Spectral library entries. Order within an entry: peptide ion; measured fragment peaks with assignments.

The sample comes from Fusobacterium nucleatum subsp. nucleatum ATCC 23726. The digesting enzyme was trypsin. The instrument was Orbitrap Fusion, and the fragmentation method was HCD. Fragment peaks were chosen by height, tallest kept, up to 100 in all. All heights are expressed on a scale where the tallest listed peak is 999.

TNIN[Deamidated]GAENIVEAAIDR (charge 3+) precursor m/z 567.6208
143.045 (30),
143.118 (42),
147.113 (27),
169.134 (87),
173.420 (25),
173.456 (57),
175.119 (257) <y1>,
185.056 (109),
195.041 (45),
197.129 (57),
199.072 (28) <b2-NH3>,
200.140 (50),
201.125 (54) <IN[Deamidated]-CO internal>,
202.083 (52),
212.067 (38),
213.052 (68),
216.099 (288) <b2>,
218.150 (55),
226.082 (34) <EN-H2O internal>,
229.119 (80) <IN[Deamidated] internal>,
230.078 (122),
233.166 (47),
242.151 (39),
244.094 (58) <EN internal>,
261.160 (26),
272.125 (43) <EAA internal>,
273.121 (63) <y2-NH3>,
290.147 (102) <y2>,
294.146 (24),
297.703 (26),
300.154 (32) <VEA internal>,
311.175 (25) <b3-H2O>,
318.183 (37),
325.224 (42),
327.131 (42),
328.199 (54),
329.185 (133) <b3>,
346.210 (82),
373.137 (51) <N[Deamidated]GAE internal>,
386.205 (37) <y3-NH3>,
389.219 (58),
403.233 (134) <y3>,
408.191 (25),
409.181 (24),
426.206 (27) <b4-H2O>,
457.242 (25) <y4-NH3>,
459.294 (126),
460.290 (57),
470.155 (38),
474.269 (260) <y4>,
484.212 (24) <b5-NH3>,
486.224 (27),
487.181 (80),
501.235 (28) <b5>,
537.240 (45),
545.306 (539) <y5>,
554.299 (35),
555.248 (75) <b6-NH3>,
572.271 (93) <b6>,
573.298 (29),
583.241 (52),
600.264 (129),
606.362 (223),
622.389 (37),
636.886 (23),
637.386 (56),
656.336 (125) <y6-H2O>,
657.330 (60) <y6-NH3>,
666.279 (36),
674.348 (999) <y6>,
683.300 (36) <b7-H2O>,
684.291 (56) <b7-NH3>,
693.428 (24),
701.313 (88) <b7>,
702.307 (34),
703.326 (26),
713.342 (26),
719.440 (33),
720.426 (25),
721.369 (24),
750.450 (37),
773.416 (645) <y7>,
776.463 (155),
780.320 (47),
781.310 (55),
795.403 (30),
797.350 (68) <b8-H2O>,
798.331 (133) <b8-NH3>,
815.355 (224) <b8>,
847.497 (63),
886.495 (50) <y8>,
893.408 (23),
894.396 (28),
908.475 (29),
910.443 (30) <b9-H2O>,
911.415 (70) <b9-NH3>,
928.443 (127) <b9>,
1000.542 (40) <y9>,
1144.670 (74),
1145.672 (125)
P(correct): 0.95

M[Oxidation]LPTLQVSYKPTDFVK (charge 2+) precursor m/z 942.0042
169.134 (261),
171.113 (131) <PT-CO internal>,
173.416 (35),
173.452 (281),
181.097 (179) <PT-H2O internal>,
197.129 (32) <b2-CH4SO>,
199.108 (214) <PT internal>,
233.079 (36),
233.133 (999) <a2>,
242.152 (84) <LQ internal>,
246.182 (87) <y2>,
261.128 (242) <b2>,
284.199 (48),
292.169 (32) <YK internal>,
294.183 (283) <b3-CH4SO>,
312.193 (145) <LPT internal>,
314.137 (95) <PTD internal>,
315.168 (30) <QVS internal>,
329.214 (122),
341.223 (33),
343.196 (54) <TLQ internal>,
358.179 (52) <b3>,
393.253 (174) <y3>,
395.223 (41),
412.258 (60),
422.238 (48),
427.184 (32),
433.211 (60),
440.253 (448) <PTLQ internal>,
441.235 (144),
459.230 (122) <b4>,
461.207 (175) <PTDF internal>,
508.288 (69),
511.319 (62),
521.307 (53),
526.282 (33),
532.281 (56),
539.323 (206) <PTLQV internal>,
544.307 (69),
554.301 (68) <b5-H2O>,
560.279 (148),
572.313 (60) <b5>,
588.301 (32),
589.310 (86) <b10 2+>,
606.329 (29),
608.346 (51),
609.330 (51) <y5>,
626.360 (50),
656.358 (38) <y11 2+>,
672.355 (44),
688.370 (160) <b12 2+>,
692.333 (42),
700.362 (35) <b6>,
706.381 (832) <y6>,
712.892 (60) <y12 2+>,
713.401 (93),
713.885 (31),
746.442 (33),
754.395 (39),
763.409 (47) <y13 2+>,
771.421 (73),
772.410 (59),
789.414 (57),
791.400 (47),
802.383 (48),
802.945 (39) <y14-H2O 2+>,
803.419 (74) <y14-NH3 2+>,
803.945 (40),
811.946 (322) <y14 2+>,
812.449 (372) <y14 2+ M+1>,
834.476 (256) <y7>,
839.402 (58),
851.439 (45),
852.428 (31),
902.454 (36),
910.487 (44),
917.516 (81),
918.496 (34),
938.468 (105),
997.540 (161) <y8>,
1066.532 (56),
1084.571 (620) <y9>,
1165.603 (46),
1166.630 (42) <y10-NH3>,
1183.639 (372) <y10>,
1198.611 (45),
1199.594 (87),
1230.635 (66),
1293.695 (40) <y11-H2O>,
1294.672 (178) <y11-NH3>,
1311.704 (197) <y11>,
1313.667 (49),
1377.715 (51),
1424.779 (105) <y12>,
1425.763 (79),
1476.805 (36),
1525.800 (73),
1604.870 (37) <y14-H2O>,
1605.848 (36) <y14-NH3>,
1622.873 (272) <y14>
P(correct): 0.99